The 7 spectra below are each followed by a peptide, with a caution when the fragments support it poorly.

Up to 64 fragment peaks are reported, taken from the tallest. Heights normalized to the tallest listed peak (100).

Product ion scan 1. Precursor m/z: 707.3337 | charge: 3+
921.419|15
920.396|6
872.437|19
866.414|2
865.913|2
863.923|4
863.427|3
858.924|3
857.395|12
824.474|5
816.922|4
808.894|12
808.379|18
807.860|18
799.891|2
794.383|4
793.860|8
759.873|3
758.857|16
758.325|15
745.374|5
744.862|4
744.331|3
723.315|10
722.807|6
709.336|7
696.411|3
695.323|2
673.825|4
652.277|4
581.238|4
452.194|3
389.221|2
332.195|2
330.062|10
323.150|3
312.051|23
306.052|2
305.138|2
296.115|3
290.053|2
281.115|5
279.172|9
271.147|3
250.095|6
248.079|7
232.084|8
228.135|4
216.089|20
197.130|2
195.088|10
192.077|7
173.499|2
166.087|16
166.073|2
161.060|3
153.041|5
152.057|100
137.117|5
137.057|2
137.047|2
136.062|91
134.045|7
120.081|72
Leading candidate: HGQEEAAQS(ph)PYR(+10)AVVQIF (99%)
PTMs: phosphorylation on S9 and a heavy SILAC label on R12
Chemical formula: C84[13C]6H137N22[15N]4O31P
Mass error: +1.4 ppm
Bonds covered: 12 of 17
Source protein: F-box only protein 6 (FBXO6, Q9NRD1)
Peak annotations:
921.419|15 = b16(2+)
920.396|6 = b9-H3PO4
872.437|19 = b16-H3PO4(2+)
866.414|2 = none
865.913|2 = none
863.923|4 = none
863.427|3 = none
858.924|3 = none
857.395|12 = b15(2+)
824.474|5 = none
816.922|4 = none
808.894|12 = none
808.379|18 = none
807.860|18 = b14(2+)
799.891|2 = none
794.383|4 = none
793.860|8 = none
759.873|3 = none
758.857|16 = none
758.325|15 = b13(2+)
745.374|5 = none
744.862|4 = none
744.331|3 = none
723.315|10 = b7
722.807|6 = b12(2+)
709.336|7 = b13-H3PO4(2+)
696.411|3 = int(PYR(+10)AVV)
695.323|2 = a7
673.825|4 = none
652.277|4 = b6
581.238|4 = b5
452.194|3 = b4
389.221|2 = y3-H2O
332.195|2 = none
330.062|10 = none
323.150|3 = b3
312.051|23 = none
306.052|2 = none
305.138|2 = b3-H2O
296.115|3 = none
290.053|2 = none
281.115|5 = none
279.172|9 = y2
271.147|3 = int(AAQ)
250.095|6 = none
248.079|7 = none
232.084|8 = none
228.135|4 = int(VQ)
216.089|20 = none
197.130|2 = none
195.088|10 = b2
192.077|7 = none
173.499|2 = none
166.087|16 = y1
166.073|2 = none
161.060|3 = none
153.041|5 = none
152.057|100 = none
137.117|5 = none
137.057|2 = none
137.047|2 = none
136.062|91 = none
134.045|7 = none
120.081|72 = immonium F

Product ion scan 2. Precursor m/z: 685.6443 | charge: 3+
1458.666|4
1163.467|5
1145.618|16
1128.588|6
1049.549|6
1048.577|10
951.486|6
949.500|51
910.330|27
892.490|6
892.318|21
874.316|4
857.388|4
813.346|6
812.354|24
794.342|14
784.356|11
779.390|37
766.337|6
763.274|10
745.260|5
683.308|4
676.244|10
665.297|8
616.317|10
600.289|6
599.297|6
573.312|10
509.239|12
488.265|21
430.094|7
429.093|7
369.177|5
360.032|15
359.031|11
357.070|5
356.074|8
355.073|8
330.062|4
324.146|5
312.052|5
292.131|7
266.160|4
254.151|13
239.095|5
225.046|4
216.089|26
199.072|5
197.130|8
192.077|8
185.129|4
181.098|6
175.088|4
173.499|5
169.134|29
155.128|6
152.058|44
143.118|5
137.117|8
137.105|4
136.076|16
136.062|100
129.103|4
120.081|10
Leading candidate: R(+10)SDS(ph)ASSEPVGIYQGFEK(+8) (85%); alternatively R(+10)SDSAS(ph)SEPVGIYQGFEK(+8) (10%)
Positional isomers that this scan does not fully resolve.
PTMs: a heavy SILAC label on R1, phosphorylation on S4 and a heavy SILAC label on K18
Chemical formula: C72[13C]12H130N17[15N]6O34P
Mass error: -0.1 ppm
Bonds covered: 10 of 17
Source protein: Protein kinase C delta type (PRKCD, Q05655)
Peak annotations (top candidate):
1458.666|4 = none
1163.467|5 = b11
1145.618|16 = y10
1128.588|6 = y10-NH3
1049.549|6 = none
1048.577|10 = y9
951.486|6 = none
949.500|51 = y8
910.330|27 = b8
892.490|6 = y7
892.318|21 = b8-H2O
874.316|4 = none
857.388|4 = none
813.346|6 = b8-H3PO4 13C
812.354|24 = b8-H3PO4
794.342|14 = none
784.356|11 = b14(2+)
779.390|37 = y6
766.337|6 = none
763.274|10 = b7-H2O
745.260|5 = none
683.308|4 = b7-H3PO4
676.244|10 = b6-H2O
665.297|8 = none
616.317|10 = y5
600.289|6 = none
599.297|6 = y5-NH3
573.312|10 = y10(2+)
509.239|12 = b5-H3PO4
488.265|21 = y4
430.094|7 = none
429.093|7 = none
369.177|5 = b3
360.032|15 = none
359.031|11 = none
357.070|5 = none
356.074|8 = none
355.073|8 = none
330.062|4 = none
324.146|5 = none
312.052|5 = none
292.131|7 = int(YQ)
266.160|4 = y2-H2O
254.151|13 = b2
239.095|5 = none
225.046|4 = none
216.089|26 = none
199.072|5 = none
197.130|8 = int(PV)
192.077|8 = none
185.129|4 = none
181.098|6 = none
175.088|4 = none
173.499|5 = none
169.134|29 = int(PV-CO)
155.128|6 = y1
152.058|44 = none
143.118|5 = none
137.117|8 = y1-H2O
137.105|4 = none
136.076|16 = immonium Y
136.062|100 = none
129.103|4 = none
120.081|10 = immonium F

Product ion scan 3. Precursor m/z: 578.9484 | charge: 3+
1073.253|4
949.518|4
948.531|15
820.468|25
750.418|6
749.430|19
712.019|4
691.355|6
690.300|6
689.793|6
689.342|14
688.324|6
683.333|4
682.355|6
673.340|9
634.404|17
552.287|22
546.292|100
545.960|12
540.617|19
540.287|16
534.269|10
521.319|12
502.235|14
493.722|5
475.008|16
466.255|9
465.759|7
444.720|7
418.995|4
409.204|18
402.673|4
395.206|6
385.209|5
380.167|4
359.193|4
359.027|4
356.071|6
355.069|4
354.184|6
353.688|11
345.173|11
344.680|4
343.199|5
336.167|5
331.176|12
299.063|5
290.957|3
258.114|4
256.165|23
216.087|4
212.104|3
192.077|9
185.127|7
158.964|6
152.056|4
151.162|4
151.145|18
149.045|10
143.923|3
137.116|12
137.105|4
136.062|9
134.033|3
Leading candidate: R(+10)SASAS(ph)HQADIK(+8)EAR(+10) (50%); alternatively R(+10)SAS(ph)ASHQADIK(+8)EAR(+10) (25%); alternatively R(+10)S(ph)ASASHQADIK(+8)EAR(+10) (25%)
Positional isomers that this scan does not fully resolve.
Source protein: Delta(14)-sterol reductase LBR (LBR, Q14739)
Peak annotations (top candidate):
1073.253|4 = none
949.518|4 = none
948.531|15 = y8
820.468|25 = y7
750.418|6 = none
749.430|19 = y6
712.019|4 = none
691.355|6 = b13-H3PO4(2+)
690.300|6 = none
689.793|6 = none
689.342|14 = b7-H3PO4
688.324|6 = none
683.333|4 = none
682.355|6 = none
673.340|9 = none
634.404|17 = y5
552.287|22 = none
546.292|100 = p-H3PO4(3+)
545.960|12 = none
540.617|19 = none
540.287|16 = none
534.269|10 = none
521.319|12 = y4
502.235|14 = b10-H3PO4(2+)
493.722|5 = none
475.008|16 = none
466.255|9 = y8-NH3(2+)
465.759|7 = y8-H2O(2+)
444.720|7 = b9-H3PO4(2+)
418.995|4 = none
409.204|18 = b8-H3PO4(2+)
402.673|4 = none
395.206|6 = none
385.209|5 = y3
380.167|4 = none
359.193|4 = none
359.027|4 = none
356.071|6 = none
355.069|4 = none
354.184|6 = none
353.688|11 = none
345.173|11 = b7-H3PO4(2+)
344.680|4 = none
343.199|5 = none
336.167|5 = none
331.176|12 = none
299.063|5 = none
290.957|3 = none
258.114|4 = none
256.165|23 = y2
216.087|4 = none
212.104|3 = none
192.077|9 = none
185.127|7 = y1
158.964|6 = none
152.056|4 = none
151.162|4 = none
151.145|18 = none
149.045|10 = none
143.923|3 = none
137.116|12 = none
137.105|4 = none
136.062|9 = none
134.033|3 = none

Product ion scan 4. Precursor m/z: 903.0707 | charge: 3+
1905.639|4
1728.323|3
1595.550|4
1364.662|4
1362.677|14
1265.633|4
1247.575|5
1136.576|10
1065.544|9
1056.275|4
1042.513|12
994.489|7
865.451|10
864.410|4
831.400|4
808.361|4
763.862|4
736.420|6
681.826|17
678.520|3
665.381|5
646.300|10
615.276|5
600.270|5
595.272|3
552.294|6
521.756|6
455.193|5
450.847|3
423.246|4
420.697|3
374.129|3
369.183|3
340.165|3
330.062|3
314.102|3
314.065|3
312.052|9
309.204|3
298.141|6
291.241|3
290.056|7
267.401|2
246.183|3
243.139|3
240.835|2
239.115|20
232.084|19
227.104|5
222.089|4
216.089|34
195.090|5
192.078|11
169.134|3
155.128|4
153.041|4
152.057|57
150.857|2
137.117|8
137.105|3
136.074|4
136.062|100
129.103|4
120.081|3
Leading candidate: THTDS(ph)SEK(+8)ELEPEAAEEALENGPK(+8) (55%); alternatively THTDSS(ph)EK(+8)ELEPEAAEEALENGPK(+8) (45%)
Positional isomers that this scan does not fully resolve.
Source protein: Golgi resident protein GCP60 (ACBD3, Q9H3P7)
Peak annotations (top candidate):
1905.639|4 = none
1728.323|3 = none
1595.550|4 = none
1364.662|4 = none
1362.677|14 = y13
1265.633|4 = y12
1247.575|5 = b11-H3PO4
1136.576|10 = y11
1065.544|9 = y10
1056.275|4 = none
1042.513|12 = none
994.489|7 = y9
865.451|10 = y8
864.410|4 = none
831.400|4 = none
808.361|4 = b15-H3PO4(2+)
763.862|4 = none
736.420|6 = y7
681.826|17 = y13(2+)
678.520|3 = none
665.381|5 = y6
646.300|10 = none
615.276|5 = none
600.270|5 = none
595.272|3 = none
552.294|6 = y5
521.756|6 = none
455.193|5 = b4
450.847|3 = none
423.246|4 = y4
420.697|3 = none
374.129|3 = none
369.183|3 = int(PEAA)
340.165|3 = b3
330.062|3 = none
314.102|3 = none
314.065|3 = none
312.052|9 = none
309.204|3 = y3
298.141|6 = int(PEA)
291.241|3 = none
290.056|7 = none
267.401|2 = none
246.183|3 = none
243.139|3 = none
240.835|2 = none
239.115|20 = b2
232.084|19 = none
227.104|5 = none
222.089|4 = none
216.089|34 = none
195.090|5 = none
192.078|11 = none
169.134|3 = none
155.128|4 = y1
153.041|4 = none
152.057|57 = none
150.857|2 = none
137.117|8 = y1-H2O
137.105|3 = none
136.074|4 = none
136.062|100 = none
129.103|4 = none
120.081|3 = none

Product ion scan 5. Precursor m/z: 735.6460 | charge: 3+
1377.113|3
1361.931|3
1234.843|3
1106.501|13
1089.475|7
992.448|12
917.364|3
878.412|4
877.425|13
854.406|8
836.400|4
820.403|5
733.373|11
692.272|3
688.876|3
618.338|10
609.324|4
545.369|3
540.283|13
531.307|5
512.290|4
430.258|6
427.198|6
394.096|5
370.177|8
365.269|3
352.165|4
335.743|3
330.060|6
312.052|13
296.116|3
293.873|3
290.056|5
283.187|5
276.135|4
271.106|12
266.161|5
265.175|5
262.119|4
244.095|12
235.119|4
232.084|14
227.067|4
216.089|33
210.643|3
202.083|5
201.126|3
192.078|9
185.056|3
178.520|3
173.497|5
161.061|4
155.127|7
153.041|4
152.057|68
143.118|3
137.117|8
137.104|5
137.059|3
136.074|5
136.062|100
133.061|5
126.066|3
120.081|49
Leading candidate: SNS(ph)VGIQDAFNDGSDSTFQK(+8) (95%)
PTMs: phosphorylation on S3 and a heavy SILAC label on K20
Chemical formula: C82[13C]6H134N23[15N]2O39P
Mass error: +0.5 ppm
Bonds covered: 11 of 19
Source protein: AT-rich interactive domain-containing protein 1A (ARID1A, O14497)
Peak annotations:
1377.113|3 = none
1361.931|3 = none
1234.843|3 = none
1106.501|13 = y10
1089.475|7 = y10-NH3
992.448|12 = y9
917.364|3 = none
878.412|4 = none
877.425|13 = y8
854.406|8 = b9-H3PO4
836.400|4 = none
820.403|5 = y7
733.373|11 = y6
692.272|3 = none
688.876|3 = none
618.338|10 = y5
609.324|4 = none
545.369|3 = none
540.283|13 = b6-H3PO4
531.307|5 = y4
512.290|4 = none
430.258|6 = y3
427.198|6 = b5-H3PO4
394.096|5 = none
370.177|8 = b4-H3PO4
365.269|3 = none
352.165|4 = none
335.743|3 = none
330.060|6 = none
312.052|13 = none
296.116|3 = none
293.873|3 = none
290.056|5 = none
283.187|5 = y2
276.135|4 = none
271.106|12 = b3-H3PO4
266.161|5 = y4(2+)
265.175|5 = y2-H2O
262.119|4 = none
244.095|12 = none
235.119|4 = none
232.084|14 = none
227.067|4 = none
216.089|33 = none
210.643|3 = none
202.083|5 = b2
201.126|3 = none
192.078|9 = none
185.056|3 = b2-NH3
178.520|3 = none
173.497|5 = none
161.061|4 = none
155.127|7 = y1
153.041|4 = none
152.057|68 = none
143.118|3 = none
137.117|8 = y1-H2O
137.104|5 = none
137.059|3 = none
136.074|5 = none
136.062|100 = none
133.061|5 = none
126.066|3 = none
120.081|49 = immonium F

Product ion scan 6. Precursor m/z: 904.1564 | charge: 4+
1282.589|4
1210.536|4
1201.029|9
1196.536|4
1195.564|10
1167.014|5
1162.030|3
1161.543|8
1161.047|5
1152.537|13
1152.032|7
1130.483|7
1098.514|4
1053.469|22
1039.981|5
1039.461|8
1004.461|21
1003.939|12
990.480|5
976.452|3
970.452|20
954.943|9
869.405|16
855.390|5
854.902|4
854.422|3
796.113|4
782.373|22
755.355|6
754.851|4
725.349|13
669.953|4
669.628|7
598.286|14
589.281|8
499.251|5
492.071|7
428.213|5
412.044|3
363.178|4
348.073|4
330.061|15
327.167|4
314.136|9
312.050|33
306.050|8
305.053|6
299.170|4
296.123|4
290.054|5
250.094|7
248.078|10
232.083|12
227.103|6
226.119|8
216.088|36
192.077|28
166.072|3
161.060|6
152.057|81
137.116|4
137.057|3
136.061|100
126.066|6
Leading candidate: unidentified

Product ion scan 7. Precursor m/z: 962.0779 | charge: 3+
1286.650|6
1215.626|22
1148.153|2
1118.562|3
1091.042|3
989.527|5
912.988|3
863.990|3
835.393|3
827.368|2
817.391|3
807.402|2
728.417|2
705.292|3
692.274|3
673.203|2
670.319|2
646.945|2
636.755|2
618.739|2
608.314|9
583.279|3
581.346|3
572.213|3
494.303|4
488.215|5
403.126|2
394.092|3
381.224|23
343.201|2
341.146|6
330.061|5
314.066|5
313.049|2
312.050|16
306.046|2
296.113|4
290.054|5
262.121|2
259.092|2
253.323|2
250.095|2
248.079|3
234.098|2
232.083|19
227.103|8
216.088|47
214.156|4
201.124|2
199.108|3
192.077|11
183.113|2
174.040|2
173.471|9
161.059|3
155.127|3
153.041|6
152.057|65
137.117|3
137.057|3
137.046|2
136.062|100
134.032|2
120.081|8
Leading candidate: no peptide assigned

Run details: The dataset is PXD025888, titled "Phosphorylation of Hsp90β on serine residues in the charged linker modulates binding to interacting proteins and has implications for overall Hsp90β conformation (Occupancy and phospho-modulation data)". The sample is from Homo sapiens. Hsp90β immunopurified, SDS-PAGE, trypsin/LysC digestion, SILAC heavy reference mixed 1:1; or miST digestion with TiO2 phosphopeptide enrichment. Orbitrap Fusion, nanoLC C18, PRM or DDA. Source instrument: Orbitrap Fusion.